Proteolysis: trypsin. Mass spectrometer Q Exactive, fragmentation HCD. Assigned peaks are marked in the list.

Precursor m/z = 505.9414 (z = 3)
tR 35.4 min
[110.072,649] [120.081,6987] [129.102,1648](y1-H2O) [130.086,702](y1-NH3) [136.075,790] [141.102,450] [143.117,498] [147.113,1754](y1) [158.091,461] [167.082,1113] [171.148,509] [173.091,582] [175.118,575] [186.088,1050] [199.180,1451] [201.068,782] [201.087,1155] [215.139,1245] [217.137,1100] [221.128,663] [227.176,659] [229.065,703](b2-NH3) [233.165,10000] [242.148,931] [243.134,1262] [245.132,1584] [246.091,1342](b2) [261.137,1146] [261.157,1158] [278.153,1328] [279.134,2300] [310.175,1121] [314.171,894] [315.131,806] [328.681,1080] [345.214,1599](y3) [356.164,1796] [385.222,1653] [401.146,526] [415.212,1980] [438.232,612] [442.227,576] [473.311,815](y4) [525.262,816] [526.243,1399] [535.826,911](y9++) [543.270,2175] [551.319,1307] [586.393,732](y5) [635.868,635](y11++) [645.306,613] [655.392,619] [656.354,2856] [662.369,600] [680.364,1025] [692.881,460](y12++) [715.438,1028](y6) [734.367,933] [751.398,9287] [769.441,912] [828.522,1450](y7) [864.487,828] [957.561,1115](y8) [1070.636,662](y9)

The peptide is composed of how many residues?
Number of residues: 13.

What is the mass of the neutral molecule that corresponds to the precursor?
1514.802 Da, from (m/z − 1.00728) × 3.

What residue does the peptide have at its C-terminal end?
Residue: lysine (K).

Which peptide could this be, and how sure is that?
MNAEIEIELKPTK [confident]
Probably co-isolated: FIAELQYK, charge 2, m/z 506.28; its peaks: 261.157 is b2, 310.175 is y2, 438.232 is y3, 551.319 is y4, 680.364 is y5, 751.398 is y6, 864.487 is y7